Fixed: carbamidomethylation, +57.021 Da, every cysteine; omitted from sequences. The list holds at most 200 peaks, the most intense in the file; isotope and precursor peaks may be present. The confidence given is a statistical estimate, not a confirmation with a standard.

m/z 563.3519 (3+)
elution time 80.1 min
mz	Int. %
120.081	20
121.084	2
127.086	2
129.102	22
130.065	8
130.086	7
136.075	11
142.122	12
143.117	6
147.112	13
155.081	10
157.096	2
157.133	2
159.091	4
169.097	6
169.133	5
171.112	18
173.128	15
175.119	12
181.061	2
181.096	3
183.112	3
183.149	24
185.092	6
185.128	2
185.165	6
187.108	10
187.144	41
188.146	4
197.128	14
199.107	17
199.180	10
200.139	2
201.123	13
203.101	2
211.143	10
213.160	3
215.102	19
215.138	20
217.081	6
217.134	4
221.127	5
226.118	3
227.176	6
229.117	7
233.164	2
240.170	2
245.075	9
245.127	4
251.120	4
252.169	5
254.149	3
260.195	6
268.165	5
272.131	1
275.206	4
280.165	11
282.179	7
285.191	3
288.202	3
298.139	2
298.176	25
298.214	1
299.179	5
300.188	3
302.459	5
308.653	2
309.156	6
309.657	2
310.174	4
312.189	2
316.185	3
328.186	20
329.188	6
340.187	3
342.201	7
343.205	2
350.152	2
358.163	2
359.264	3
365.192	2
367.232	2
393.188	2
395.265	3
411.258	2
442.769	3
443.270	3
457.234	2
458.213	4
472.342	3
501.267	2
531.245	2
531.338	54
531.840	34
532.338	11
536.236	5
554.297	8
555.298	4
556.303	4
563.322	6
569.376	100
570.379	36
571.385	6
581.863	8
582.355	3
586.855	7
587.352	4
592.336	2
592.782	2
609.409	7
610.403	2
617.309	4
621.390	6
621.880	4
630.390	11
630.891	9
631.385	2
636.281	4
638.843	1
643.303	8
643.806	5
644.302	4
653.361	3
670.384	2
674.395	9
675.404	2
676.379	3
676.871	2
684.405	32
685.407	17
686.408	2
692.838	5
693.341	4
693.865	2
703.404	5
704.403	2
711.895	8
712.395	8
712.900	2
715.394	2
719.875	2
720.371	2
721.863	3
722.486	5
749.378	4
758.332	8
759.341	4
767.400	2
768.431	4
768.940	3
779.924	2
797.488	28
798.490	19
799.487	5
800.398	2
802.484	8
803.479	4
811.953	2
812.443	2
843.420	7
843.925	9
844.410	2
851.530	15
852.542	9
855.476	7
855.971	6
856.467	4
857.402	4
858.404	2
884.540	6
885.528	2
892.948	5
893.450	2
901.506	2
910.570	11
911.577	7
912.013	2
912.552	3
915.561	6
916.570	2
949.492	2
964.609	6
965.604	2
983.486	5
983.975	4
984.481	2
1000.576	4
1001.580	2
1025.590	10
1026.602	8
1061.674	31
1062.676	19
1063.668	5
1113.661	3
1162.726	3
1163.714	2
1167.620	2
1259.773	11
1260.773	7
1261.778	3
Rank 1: ITTLPTPIELHLVIK - firm
PTMs: none | Monoisotopic mass: 1687.0284 Da | Precursor mass error: +3.2 ppm | Matched intensity: 29% | Protein: Uncharacterized protein (A0A7M7Q3P4) | Neutral mass: 1687.034 Da | Order not shown by the fragments: I1-T2
Peak identities: 531.338: y9++ | 187.144: a2+ | 531.840: y9++ isotope | 1061.674: y9+ | 298.176: b3-H2O+ | 129.102: y1-H2O+ | 215.138: b2+ | 1062.676: y9+ isotope | 851.530: y7+ | 197.128: b2-H2O+ | 147.112: y1+ | 630.390: y11++ | 1259.773: y11+ | 532.338: y9++ 2nd isotope | 630.891: y11++ isotope | 581.863: y10++ | 609.409: y5+ | 130.086: y1-NH3+ | 1260.773: y11+ isotope | 260.195: y2+ | 964.609: y8+ | 621.390: y11-H2O++ | 722.486: y6+ | 299.179: b3-H2O+ isotope | 188.146: a2+ isotope | 621.880: y11-NH3++ | 472.342: y4+ | 359.264: y3+ | 316.185: b3+ | 1162.726: y10+ | 340.187: int(PIE) | 1261.778: y11+ 2nd isotope | 411.258: b4-H2O+ | 312.189: int(TLP) | 965.604: y8+ isotope

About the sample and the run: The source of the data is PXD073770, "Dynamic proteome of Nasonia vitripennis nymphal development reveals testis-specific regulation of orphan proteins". The biological material was derived from Nasonia vitripennis. For digestion, trypsin was used. The spectra were recorded on Q Exactive HF.